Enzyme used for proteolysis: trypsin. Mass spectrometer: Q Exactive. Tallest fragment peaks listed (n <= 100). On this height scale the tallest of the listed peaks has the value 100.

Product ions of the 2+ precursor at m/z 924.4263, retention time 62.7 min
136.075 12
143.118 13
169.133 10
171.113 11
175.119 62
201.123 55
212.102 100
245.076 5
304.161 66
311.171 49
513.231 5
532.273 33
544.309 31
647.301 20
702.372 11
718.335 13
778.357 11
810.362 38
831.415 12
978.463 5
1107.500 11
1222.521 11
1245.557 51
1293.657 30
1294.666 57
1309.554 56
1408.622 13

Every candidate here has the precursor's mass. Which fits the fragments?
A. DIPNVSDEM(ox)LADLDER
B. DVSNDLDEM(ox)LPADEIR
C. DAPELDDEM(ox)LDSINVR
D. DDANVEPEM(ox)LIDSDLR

A, i.e. DIPNVSDEM(ox)LADLDER. Count of matched b and y ions: 12 for A, 2 for B, 2 for C and 1 for D.

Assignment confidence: 0.99
Identified fragments:
ion	m/z
int(PN)	212.102
y2	304.161
y1	175.119
y11	1309.554
a2	201.123
y11-CH4SO	1245.557
int(PNV)	311.171
y14 2+	810.362
y4	532.273
y5	647.301
y12	1408.622
y6	718.335
y7	831.415
y10	1222.521
y9	1107.500
int(DE)	245.076
int(PNVSD)	513.231
y8	978.463